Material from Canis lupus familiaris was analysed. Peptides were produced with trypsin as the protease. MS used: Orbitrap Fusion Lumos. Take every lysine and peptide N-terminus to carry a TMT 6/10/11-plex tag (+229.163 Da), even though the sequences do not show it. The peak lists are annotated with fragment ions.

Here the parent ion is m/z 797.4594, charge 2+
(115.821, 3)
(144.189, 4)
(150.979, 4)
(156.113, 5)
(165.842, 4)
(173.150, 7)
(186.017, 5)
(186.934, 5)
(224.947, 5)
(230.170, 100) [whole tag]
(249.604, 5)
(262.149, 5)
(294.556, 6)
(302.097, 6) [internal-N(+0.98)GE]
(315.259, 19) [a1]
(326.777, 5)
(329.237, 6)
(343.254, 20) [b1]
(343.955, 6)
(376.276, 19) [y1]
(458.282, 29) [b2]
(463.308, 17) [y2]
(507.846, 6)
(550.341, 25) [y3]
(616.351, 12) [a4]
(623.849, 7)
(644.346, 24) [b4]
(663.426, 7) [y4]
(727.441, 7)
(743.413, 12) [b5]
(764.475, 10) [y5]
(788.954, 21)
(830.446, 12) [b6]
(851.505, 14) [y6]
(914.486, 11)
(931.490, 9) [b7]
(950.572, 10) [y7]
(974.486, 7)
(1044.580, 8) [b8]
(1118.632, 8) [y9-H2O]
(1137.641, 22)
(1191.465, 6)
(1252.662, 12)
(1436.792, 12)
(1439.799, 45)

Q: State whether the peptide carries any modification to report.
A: Yes. Reportable: deamidation on N2.

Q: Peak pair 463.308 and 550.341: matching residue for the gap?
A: With a residue mass of 87.032, serine (S) matches the gap of 87.033.

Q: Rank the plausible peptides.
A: IN(+0.98)GEVSTISSK
Confidence: high

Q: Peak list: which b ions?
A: b1, b2, b4, b5, b6, b7 and b8.

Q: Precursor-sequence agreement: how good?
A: The m/z should be 797.4586 in theory, so the error is +1.0 ppm.

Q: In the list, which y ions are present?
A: y1, y2, y3, y4, y5, y6 and y7.